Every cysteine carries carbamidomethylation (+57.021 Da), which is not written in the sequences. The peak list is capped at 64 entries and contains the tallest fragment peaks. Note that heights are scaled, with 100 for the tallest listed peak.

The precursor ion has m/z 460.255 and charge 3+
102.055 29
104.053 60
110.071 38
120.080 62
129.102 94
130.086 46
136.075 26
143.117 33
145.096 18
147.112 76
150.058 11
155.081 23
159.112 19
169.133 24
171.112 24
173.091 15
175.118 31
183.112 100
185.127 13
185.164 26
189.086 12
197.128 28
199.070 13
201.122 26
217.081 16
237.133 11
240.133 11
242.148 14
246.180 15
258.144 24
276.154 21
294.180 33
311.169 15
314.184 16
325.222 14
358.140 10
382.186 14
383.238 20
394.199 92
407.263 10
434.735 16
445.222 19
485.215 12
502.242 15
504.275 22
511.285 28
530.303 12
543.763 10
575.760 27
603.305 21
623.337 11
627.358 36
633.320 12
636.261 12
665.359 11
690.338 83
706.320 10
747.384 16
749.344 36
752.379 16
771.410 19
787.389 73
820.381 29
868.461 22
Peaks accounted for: 147.112 is y1; 246.180 is y2; 383.238 is y3; 530.303 is y4; 627.358 is y5; 314.184 is y5^2; 771.410 is y7; 868.461 is y8; 434.735 is y8^2; 511.285 is b5; 665.359 is b7; 129.102 is y1-18; 130.086 is y1-17; 294.180 is int(PVP); 325.222 is int(KPV); 382.186 is int(PFH); 110.071 is immonium H; 120.080 is immonium F
Top hit: ADKPVPGSPFHVK (confidence 0.99)
Modifications: none; Molecular formula: C64H99N17O17; Theoretical neutral mass: 1377.7405 Da; Share of listed intensity explained: 33%; Protein: Filamin-A-like (LOC116305872, A0A6P8IWE9); Neutral mass: 1377.743 Da; Order taken from the database: A1-V5

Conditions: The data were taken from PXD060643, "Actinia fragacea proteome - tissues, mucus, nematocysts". Sample source (organism): Actinia fragacea. Conditions of this sample: extract: SDT buffer protein extract, trypsin digest. The sample was digested using trypsin. These spectra were measured on Q Exactive HF.